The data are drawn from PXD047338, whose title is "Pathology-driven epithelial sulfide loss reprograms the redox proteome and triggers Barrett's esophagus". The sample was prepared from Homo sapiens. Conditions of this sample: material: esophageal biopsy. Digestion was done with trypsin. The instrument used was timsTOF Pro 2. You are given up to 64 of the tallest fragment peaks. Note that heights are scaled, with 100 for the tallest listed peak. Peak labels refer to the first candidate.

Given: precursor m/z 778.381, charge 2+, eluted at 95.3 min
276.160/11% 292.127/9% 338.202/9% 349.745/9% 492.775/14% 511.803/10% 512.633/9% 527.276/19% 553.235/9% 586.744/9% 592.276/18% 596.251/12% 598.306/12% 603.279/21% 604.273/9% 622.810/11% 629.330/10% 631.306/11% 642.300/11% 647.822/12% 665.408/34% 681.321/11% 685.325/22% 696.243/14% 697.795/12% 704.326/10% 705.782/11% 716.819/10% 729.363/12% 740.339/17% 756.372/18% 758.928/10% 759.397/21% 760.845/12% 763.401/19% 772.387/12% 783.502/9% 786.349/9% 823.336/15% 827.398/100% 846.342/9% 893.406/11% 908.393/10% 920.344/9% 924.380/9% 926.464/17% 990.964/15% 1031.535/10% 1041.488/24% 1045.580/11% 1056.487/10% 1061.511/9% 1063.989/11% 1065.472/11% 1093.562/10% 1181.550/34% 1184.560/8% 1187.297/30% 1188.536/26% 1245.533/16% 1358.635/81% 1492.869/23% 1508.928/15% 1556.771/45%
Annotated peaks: 685.325 (y7+); 729.363 (b6+); 756.372 (y8+); 827.398 (y9+); 1181.550 (b12+)
Proposed sequence: AQMLREAAE[Dehydrated]AGAEAR
Assignment confidence: very low
Runners-up: AQMLREAAEAGAE[Dehydrated]AR [very low]
Measured neutral mass: 1554.747 Da